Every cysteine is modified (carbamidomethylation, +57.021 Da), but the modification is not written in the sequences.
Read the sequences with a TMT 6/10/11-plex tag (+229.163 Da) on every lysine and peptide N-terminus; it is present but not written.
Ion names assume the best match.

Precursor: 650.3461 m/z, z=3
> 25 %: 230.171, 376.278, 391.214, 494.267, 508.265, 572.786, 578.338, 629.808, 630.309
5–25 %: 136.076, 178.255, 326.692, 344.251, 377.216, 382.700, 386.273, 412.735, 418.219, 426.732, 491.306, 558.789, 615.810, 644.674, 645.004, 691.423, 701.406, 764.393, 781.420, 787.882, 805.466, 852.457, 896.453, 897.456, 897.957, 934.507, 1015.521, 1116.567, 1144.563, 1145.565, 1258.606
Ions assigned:
| m/z | ion |
|---|---|
| 376.278 | y1 |
| 491.306 | y2 |
| 578.338 | y3 |
| 691.423 | y4 |
| 805.466 | y5 |
| 934.507 | y6 |
| 386.273 | b1 |
| 326.692 | b3 2+ |
| 781.420 | b4 |
| 391.214 | b4 2+ |
| 852.457 | b5 |
| 426.732 | b5 2+ |
| 1015.521 | b6 |
| 508.265 | b6 2+ |
| 1144.563 | b7 |
| 572.786 | b7 2+ |
| 1258.606 | b8 |
| 629.808 | b8 2+ |
| 764.393 | b4-NH3 |
| 382.700 | b4-NH3 2+ |
| 418.219 | b5-NH3 2+ |
| 1116.567 | a7 |
| 644.674 | precursor-NH3 3+ |
| 136.076 | immonium Y |
| 230.171 | intact tag |
| 630.309 | b8 2+ isotope |
| 645.004 | precursor-NH3 3+ isotope |
| 1145.565 | b7 isotope |
Call: RHEEAYENISDK, firm, 99%
Mods: only the fixed ones | Error: +5.6 ppm | Intensity explained: 81% | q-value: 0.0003 | Protein match: Superfamily I DNA/RNA helicase (Dhaf_0634, B8FV53) | Residues: 177-188 | Residues whose order the peaks leave open: H2-E3

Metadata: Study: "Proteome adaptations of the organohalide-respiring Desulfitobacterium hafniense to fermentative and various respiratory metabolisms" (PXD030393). The biological source of the sample is Desulfitobacterium hafniense DCB-2. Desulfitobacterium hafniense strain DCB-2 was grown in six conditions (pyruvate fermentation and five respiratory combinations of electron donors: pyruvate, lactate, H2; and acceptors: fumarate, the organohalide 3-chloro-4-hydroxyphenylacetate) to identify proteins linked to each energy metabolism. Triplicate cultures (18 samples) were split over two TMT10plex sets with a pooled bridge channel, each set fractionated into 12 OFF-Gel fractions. Conditions of this sample: strain: DCB-2; material: cells; extract: OFF-Gel peptide fraction; fraction: 03. Digest: trypsin. How were the spectra acquired? On Orbitrap Fusion Lumos, using HCD.